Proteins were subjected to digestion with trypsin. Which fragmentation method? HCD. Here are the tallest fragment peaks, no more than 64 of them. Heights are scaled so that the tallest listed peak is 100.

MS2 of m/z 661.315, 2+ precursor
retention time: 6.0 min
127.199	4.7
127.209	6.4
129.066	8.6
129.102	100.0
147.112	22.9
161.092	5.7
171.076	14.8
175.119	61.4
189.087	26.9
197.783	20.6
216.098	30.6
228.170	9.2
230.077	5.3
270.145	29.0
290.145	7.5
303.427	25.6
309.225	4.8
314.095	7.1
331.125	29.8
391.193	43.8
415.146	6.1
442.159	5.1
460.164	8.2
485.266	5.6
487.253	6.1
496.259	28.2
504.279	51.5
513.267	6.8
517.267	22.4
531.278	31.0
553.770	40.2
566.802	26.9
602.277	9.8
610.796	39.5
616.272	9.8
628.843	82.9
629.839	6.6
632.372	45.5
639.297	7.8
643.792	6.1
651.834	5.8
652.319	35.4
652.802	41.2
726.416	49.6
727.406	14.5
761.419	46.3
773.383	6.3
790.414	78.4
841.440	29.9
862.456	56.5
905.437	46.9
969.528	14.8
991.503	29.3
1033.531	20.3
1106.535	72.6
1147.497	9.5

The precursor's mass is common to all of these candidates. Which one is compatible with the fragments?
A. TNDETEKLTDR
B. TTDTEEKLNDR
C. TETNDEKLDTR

Option A, TNDETEKLTDR. Matches (b and y ions) = 16 for A, 5 for B and 7 for C.

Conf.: confident
Assignments: 175.119 = y1, 216.098 = b2, 230.077 = int. ND, 290.145 = y2, 314.095 = b3-NH3, 331.125 = b3, 391.193 = y3, 442.159 = b4-H2O, 460.164 = b4, 487.253 = y4-NH3, 496.259 = y8²⁺, 504.279 = y4, 553.770 = y9²⁺, 602.277 = y10-NH3²⁺, 610.796 = y10²⁺, 632.372 = y5, 652.319 = precursor-H2O²⁺, 652.802 = precursor-NH3²⁺, 761.419 = y6, 862.456 = y7, 991.503 = y8, 1106.535 = y9, 1147.497 = b10